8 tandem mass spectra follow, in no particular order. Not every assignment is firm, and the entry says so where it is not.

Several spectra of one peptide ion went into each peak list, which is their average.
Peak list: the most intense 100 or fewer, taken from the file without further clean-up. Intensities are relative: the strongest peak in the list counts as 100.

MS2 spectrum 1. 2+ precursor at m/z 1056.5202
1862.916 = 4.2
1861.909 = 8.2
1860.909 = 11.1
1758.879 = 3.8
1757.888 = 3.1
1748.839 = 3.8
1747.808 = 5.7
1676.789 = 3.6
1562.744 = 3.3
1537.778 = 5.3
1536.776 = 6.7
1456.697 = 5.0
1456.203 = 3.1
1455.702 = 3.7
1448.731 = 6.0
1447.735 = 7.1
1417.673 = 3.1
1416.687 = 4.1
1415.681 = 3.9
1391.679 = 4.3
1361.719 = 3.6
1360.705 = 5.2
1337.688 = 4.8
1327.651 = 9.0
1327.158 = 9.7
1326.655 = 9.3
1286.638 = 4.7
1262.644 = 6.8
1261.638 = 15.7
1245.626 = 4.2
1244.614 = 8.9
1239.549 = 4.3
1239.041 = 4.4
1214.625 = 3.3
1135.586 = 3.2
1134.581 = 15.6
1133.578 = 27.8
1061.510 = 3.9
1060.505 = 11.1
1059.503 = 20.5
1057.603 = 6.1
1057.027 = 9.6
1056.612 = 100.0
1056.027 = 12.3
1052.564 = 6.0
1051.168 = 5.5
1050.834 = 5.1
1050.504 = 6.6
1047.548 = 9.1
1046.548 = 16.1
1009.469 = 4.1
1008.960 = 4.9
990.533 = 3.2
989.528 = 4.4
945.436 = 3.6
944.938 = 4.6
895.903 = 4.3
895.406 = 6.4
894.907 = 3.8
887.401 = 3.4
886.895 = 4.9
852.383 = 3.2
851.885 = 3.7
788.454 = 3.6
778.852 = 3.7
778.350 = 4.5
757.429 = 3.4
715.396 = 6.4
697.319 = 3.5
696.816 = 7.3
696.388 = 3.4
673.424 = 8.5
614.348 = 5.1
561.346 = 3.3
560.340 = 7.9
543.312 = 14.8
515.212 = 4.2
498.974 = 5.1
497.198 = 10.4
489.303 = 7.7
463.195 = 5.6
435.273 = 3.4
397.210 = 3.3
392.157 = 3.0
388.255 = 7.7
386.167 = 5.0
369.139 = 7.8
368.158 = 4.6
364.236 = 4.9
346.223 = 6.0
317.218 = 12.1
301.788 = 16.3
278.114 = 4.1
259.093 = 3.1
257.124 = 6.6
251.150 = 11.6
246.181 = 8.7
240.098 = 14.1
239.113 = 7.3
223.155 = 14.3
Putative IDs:
#1 HILAN[Deamidated]FENLPVAGEYMHR (prob. 60%)
#2 HILANFEN[Deamidated]LPVAGEYMHR (prob. 40%)
Marked peaks for the leading candidate:
223.155 → a2
251.150 → b2
346.223 → b3-H2O
364.236 → b3
435.273 → b4
1059.503 → y9
1060.505 → y9 isotope
1061.510 → y9 2nd isotope
1133.578 → b10-NH3
1134.581 → b10-NH3 isotope
1135.586 → b10-NH3 2nd isotope
1286.638 → y11
1360.705 → b13-NH3
1361.719 → b13-NH3 isotope
1415.681 → y12
1416.687 → y12 isotope
1417.673 → y12 2nd isotope
1562.744 → y13

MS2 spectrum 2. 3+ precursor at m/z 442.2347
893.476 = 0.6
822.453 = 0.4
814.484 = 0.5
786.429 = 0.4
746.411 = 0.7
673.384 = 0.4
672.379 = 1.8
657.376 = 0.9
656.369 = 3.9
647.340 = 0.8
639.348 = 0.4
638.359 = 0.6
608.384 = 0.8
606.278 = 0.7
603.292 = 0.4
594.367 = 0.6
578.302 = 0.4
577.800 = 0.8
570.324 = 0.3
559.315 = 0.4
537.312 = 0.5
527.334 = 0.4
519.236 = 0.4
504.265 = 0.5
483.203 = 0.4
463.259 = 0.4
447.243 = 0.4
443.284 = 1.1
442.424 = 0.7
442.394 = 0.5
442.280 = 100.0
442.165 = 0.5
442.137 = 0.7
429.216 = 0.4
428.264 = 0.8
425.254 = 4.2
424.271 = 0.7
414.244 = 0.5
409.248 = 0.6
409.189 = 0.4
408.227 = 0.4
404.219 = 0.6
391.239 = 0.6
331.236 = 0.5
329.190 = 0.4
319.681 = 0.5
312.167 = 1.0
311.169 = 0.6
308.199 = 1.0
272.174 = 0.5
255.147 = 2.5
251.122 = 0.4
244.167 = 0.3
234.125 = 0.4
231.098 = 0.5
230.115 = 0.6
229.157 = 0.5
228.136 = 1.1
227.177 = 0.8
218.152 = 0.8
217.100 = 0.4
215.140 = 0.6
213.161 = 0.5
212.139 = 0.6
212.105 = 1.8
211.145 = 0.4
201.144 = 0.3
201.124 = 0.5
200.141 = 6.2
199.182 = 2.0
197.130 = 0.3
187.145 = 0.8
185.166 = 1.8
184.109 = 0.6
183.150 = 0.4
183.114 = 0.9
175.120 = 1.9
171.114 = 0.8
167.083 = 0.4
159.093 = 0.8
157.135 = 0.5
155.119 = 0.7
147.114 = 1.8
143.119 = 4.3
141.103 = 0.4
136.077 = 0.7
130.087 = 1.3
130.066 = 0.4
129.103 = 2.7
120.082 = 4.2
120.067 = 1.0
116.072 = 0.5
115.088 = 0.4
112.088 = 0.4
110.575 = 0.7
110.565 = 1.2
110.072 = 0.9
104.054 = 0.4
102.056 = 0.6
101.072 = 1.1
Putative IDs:
#1 GLFNFVKDAGEK (prob. 99%)
Marked peaks:
102.056 → imm(E)
120.082 → imm(F)
129.103 → y1-H2O
130.087 → y1-NH3
143.119 → a2
147.114 → y1
171.114 → b2
251.122 → y5-H2O++
404.219 → y4
409.189 → FNF internal
414.244 → VKDA internal
447.243 → y8++
504.265 → y9++
577.800 → y10++
578.302 → y10++ isotope
647.340 → y6
746.411 → y7
893.476 → y8

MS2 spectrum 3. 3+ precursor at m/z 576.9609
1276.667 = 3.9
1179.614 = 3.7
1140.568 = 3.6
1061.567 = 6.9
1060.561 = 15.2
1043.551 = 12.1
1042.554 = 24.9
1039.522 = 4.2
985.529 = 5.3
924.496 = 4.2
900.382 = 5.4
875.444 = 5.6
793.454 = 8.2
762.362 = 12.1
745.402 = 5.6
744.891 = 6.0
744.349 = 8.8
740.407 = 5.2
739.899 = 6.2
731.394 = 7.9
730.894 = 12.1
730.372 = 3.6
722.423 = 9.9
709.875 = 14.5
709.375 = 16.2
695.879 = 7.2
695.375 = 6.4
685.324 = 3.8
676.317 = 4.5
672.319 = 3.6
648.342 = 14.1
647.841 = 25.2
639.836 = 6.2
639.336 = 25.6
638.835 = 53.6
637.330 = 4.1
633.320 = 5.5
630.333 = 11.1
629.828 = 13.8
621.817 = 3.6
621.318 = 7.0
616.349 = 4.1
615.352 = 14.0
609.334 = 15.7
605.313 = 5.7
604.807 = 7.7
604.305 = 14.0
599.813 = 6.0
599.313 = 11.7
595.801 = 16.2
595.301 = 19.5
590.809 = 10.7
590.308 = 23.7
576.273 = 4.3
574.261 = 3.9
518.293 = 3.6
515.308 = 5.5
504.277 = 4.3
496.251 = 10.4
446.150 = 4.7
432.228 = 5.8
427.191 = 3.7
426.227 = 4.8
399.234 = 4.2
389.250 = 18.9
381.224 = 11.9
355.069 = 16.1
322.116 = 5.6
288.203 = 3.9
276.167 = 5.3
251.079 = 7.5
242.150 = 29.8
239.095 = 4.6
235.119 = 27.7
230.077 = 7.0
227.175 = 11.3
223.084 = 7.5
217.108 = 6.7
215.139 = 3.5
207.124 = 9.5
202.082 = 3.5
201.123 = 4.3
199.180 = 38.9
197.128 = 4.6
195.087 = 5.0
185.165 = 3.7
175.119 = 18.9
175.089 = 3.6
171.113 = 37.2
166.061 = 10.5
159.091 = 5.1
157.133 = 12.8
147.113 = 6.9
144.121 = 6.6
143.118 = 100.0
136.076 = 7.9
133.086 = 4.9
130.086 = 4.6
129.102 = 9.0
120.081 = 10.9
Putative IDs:
#1 GIAIPH[Phospho]GKLEEDTLR (prob. 99%)
Marked peaks:
143.118 → a2
144.121 → a2 isotope
171.113 → b2
175.119 → y1
242.150 → b3
288.203 → y2
389.250 → y3
504.277 → y4
633.320 → y5
762.362 → y6
875.444 → y7
985.529 → y8-H2O
1042.554 → y9-H2O
1043.551 → y9-H2O isotope
1060.561 → y9
1061.567 → y9 isotope

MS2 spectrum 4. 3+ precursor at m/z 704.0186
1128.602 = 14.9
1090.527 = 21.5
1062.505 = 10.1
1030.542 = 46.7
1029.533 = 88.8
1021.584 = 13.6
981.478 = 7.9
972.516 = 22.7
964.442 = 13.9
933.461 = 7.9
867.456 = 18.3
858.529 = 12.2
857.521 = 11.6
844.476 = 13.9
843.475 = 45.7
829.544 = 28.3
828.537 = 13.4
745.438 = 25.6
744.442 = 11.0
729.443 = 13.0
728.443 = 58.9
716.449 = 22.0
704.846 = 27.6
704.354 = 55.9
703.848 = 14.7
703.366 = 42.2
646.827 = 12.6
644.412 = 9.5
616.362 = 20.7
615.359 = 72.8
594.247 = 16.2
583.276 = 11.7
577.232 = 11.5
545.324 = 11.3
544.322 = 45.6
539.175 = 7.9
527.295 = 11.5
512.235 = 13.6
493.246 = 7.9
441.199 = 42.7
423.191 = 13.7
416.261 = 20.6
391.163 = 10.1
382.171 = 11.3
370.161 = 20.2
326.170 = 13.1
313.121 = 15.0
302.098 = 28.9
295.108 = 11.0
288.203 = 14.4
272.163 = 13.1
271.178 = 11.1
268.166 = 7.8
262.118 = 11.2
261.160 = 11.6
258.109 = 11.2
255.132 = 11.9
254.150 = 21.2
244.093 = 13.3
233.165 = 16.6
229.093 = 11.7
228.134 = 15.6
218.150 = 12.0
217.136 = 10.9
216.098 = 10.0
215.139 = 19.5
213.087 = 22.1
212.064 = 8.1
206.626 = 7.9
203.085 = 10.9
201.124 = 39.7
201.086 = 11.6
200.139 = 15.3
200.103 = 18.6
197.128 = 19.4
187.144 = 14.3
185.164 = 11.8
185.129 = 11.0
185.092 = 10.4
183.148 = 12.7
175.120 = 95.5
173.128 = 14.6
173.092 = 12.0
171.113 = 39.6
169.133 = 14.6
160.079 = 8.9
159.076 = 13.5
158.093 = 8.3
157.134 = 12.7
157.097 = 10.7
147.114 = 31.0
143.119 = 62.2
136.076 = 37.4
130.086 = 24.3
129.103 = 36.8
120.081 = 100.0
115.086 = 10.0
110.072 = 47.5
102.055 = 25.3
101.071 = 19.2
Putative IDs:
#1 GLN[Deamidated]NPDLDAAVGEDLAQQLR (prob. 55%)
#2 GLNN[Deamidated]PDLDAAVGEDLAQQLR (prob. 45%)
Marked peaks for the leading candidate:
101.071 → imm(Q)
102.055 → imm(E)
143.119 → a2
158.093 → y1-NH3
171.113 → b2
175.120 → y1
228.134 → AVG internal
258.109 → DAA internal
271.178 → y2-NH3
288.203 → y2
302.098 → GED internal
326.170 → PDL internal
382.171 → b4-H2O
416.261 → y3
441.199 → PDLD internal
512.235 → PDLDA internal
527.295 → y4-NH3
544.322 → y4
545.324 → y4 isotope
583.276 → PDLDAA internal
594.247 → b6-H2O
615.359 → y5
616.362 → y5 isotope
728.443 → y6
729.443 → y6 isotope
843.475 → y7
844.476 → y7 isotope
964.442 → b10-H2O
972.516 → y8
1029.533 → y9
1030.542 → y9 isotope
1128.602 → y10

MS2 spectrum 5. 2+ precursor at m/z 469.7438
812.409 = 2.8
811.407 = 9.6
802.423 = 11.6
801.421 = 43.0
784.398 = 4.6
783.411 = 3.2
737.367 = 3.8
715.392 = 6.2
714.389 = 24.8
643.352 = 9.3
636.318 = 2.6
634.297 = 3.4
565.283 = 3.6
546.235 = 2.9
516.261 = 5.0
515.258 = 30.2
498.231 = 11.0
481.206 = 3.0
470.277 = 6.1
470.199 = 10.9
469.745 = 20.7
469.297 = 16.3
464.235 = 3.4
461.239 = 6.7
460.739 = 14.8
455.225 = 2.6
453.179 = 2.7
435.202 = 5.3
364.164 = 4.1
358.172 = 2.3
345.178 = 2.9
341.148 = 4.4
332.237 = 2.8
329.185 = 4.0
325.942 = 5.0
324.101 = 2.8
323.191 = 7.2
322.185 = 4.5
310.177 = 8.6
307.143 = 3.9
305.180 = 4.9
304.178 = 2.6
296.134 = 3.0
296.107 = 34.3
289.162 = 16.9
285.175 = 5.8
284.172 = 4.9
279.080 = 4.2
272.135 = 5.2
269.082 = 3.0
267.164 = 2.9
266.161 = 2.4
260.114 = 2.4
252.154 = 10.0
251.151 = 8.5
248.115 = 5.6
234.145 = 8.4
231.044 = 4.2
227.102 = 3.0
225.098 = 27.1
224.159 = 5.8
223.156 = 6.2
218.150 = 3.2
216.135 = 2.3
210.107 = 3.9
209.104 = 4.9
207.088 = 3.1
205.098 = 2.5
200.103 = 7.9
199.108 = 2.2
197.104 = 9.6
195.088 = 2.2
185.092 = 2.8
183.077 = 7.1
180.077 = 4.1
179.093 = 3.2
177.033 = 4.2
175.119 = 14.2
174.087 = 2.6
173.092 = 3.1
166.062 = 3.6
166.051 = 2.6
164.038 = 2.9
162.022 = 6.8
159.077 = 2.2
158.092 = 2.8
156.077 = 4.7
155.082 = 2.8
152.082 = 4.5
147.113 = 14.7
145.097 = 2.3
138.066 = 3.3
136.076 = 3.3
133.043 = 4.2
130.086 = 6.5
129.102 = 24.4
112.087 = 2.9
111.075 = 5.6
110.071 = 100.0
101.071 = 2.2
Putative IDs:
#1 HSAKPENR (prob. 99%)
Marked peaks:
110.071 → imm(H)
111.075 → imm(H) isotope
112.087 → imm(R-NH3)
158.092 → y1-NH3
159.077 → SA internal
175.119 → y1
197.104 → a2
199.108 → PE-CO internal
207.088 → b2-H2O
225.098 → b2
227.102 → PE internal
272.135 → y2-NH3
289.162 → y2
296.134 → b3
341.148 → PEN internal
460.739 → precursor-H2O++
461.239 → precursor-H2O++ isotope
469.745 → precursor++
498.231 → y4-NH3
515.258 → y4
516.261 → y4 isotope
643.352 → y5
714.389 → y6
715.392 → y6 isotope
783.411 → y7-H2O
784.398 → y7-NH3
801.421 → y7
802.423 → y7 isotope

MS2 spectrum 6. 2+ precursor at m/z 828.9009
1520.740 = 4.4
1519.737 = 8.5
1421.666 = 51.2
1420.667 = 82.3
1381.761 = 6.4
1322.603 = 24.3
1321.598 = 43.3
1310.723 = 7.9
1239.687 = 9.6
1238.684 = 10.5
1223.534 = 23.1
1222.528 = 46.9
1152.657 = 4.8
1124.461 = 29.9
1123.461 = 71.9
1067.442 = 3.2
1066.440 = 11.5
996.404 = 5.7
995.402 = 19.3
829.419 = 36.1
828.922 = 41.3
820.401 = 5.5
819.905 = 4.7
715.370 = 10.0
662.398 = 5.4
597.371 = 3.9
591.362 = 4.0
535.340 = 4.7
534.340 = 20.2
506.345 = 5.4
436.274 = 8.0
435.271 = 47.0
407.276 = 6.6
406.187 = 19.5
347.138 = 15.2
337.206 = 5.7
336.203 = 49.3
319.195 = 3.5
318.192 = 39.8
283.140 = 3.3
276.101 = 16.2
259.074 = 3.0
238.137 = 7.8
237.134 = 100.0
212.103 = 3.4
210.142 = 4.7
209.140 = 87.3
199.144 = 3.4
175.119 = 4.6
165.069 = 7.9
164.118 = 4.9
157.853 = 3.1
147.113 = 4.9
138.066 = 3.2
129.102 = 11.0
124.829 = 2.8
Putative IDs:
#1 HVVVVGAGNTAMDC[Carbamidomethyl]AR (prob. 99%)
Marked peaks:
175.119 → y1
199.144 → VV internal
209.140 → a2
210.142 → a2 isotope
237.134 → b2
238.137 → b2 isotope
318.192 → b3-H2O
319.195 → b3-H2O isotope
336.203 → b3
337.206 → b3 isotope
406.187 → y3
407.276 → a4
435.271 → b4
436.274 → b4 isotope
506.345 → a5
534.340 → b5
535.340 → b5 isotope
591.362 → b6
662.398 → b7
995.402 → y9
996.404 → y9 isotope
1066.440 → y10
1067.442 → y10 isotope
1123.461 → y11
1124.461 → y11 isotope
1222.528 → y12
1223.534 → y12 isotope
1321.598 → y13
1322.603 → y13 isotope
1420.667 → y14
1421.666 → y14 isotope
1519.737 → y15
1520.740 → y15 isotope

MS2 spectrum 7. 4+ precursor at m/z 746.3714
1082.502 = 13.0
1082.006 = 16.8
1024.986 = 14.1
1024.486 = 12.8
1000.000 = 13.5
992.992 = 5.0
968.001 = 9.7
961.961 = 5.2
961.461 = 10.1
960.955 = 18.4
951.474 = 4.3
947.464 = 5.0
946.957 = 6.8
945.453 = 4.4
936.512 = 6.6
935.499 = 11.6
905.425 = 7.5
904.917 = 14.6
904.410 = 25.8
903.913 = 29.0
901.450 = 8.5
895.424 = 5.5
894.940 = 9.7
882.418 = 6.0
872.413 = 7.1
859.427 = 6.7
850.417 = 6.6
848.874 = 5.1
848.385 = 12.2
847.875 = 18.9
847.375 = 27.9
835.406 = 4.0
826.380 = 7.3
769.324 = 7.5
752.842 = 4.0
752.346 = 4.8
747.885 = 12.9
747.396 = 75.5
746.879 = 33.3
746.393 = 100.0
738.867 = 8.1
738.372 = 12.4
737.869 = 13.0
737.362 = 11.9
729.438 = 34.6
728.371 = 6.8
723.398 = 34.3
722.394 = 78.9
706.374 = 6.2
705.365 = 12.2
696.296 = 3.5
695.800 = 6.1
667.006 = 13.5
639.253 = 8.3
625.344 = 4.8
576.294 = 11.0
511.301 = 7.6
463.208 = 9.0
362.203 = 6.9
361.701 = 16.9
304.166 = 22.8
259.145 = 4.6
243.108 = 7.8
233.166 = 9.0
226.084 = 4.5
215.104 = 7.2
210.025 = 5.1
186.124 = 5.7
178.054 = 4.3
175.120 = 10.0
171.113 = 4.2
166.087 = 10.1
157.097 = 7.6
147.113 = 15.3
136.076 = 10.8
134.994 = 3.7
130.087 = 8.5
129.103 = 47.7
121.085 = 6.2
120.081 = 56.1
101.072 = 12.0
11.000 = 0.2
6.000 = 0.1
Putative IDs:
#1 GVFISYQNRHNM[Oxidation]DDILQNVPNHNIK (prob. 90%)
Marked peaks:
101.072 → imm(Q)
120.081 → imm(F)
121.085 → imm(F) isotope
129.103 → a2
130.087 → y1-NH3
136.076 → imm(Y)
147.113 → y1
157.097 → b2
243.108 → QN internal
304.166 → b3
361.701 → y6++
362.203 → y6++ isotope
463.208 → PNHN internal
511.301 → y4
576.294 → PNHNI internal
625.344 → y5
705.365 → y6-NH3
706.374 → y6-NH3 isotope
722.394 → y6
723.398 → y6 isotope
847.375 → b14++
847.875 → b14++ isotope
848.385 → b14++ 2nd isotope
848.874 → b14++ 3rd isotope
882.418 → y15-NH3++
903.913 → b15++
904.410 → b15++ isotope
904.917 → b15++ 2nd isotope
905.425 → b15++ 3rd isotope
935.499 → y8
936.512 → y8 isotope
1024.486 → b17++
1024.986 → b17++ isotope

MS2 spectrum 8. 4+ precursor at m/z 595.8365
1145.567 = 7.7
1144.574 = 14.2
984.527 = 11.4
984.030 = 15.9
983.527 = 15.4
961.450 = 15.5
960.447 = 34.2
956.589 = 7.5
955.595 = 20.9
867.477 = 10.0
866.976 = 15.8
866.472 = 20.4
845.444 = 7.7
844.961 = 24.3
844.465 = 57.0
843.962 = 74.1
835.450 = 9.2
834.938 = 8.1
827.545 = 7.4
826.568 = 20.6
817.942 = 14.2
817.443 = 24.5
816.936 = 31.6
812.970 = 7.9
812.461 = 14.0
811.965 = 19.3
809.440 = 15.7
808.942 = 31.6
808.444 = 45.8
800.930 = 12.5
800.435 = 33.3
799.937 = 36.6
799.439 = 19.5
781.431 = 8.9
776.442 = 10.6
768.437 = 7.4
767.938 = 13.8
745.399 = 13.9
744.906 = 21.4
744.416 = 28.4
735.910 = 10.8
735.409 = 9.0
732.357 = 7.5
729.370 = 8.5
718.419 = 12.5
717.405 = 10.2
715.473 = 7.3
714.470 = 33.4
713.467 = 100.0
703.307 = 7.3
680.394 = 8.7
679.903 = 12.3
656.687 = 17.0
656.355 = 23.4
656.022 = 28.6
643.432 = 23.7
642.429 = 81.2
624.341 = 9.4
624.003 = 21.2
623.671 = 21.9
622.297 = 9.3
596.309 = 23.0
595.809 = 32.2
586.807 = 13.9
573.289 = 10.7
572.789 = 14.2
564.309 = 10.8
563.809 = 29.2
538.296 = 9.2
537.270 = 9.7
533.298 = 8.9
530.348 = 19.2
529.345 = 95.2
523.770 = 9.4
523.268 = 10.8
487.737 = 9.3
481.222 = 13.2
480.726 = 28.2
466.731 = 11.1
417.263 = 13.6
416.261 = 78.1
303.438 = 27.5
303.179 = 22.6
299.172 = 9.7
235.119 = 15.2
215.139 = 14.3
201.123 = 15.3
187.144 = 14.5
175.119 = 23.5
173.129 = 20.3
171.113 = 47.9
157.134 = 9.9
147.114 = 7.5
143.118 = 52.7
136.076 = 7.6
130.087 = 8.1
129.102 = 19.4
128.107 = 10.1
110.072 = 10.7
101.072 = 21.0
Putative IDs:
#1 GRPQRVAQEM[Oxidation]QKEIALILQR (prob. 99%)
Marked peaks:
101.072 → imm(Q)
143.118 → VA-CO internal
171.113 → VA internal
175.119 → y1
299.172 → VAQ internal
303.179 → y2
416.261 → y3
417.263 → y3 isotope
529.345 → y4
530.348 → y4 isotope
642.429 → y5
643.432 → y5 isotope
679.903 → y11++
680.394 → PQRVAQ internal
713.467 → y6
714.470 → y6 isotope
715.473 → y6 2nd isotope
735.409 → y12-H2O++
735.910 → y12-NH3++
744.416 → y12++
744.906 → y12++ isotope
745.399 → y12++ 2nd isotope
776.442 → y13-CH4SO++
799.439 → y13-H2O++
799.937 → y13-NH3++
800.435 → y13-NH3++ isotope
800.930 → y13-NH3++ 2nd isotope
808.444 → y13++
808.942 → y13++ isotope
809.440 → y13++ 2nd isotope
811.965 → y14-CH4SO++
812.461 → y14-CH4SO++ isotope
812.970 → y14-CH4SO++ 2nd isotope
835.450 → y14-NH3++
843.962 → y14++
844.465 → y14++ isotope
844.961 → y14++ 2nd isotope
955.595 → y8
956.589 → y8 isotope

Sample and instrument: This one is from Escherichia coli. Fragmentation used: HCD.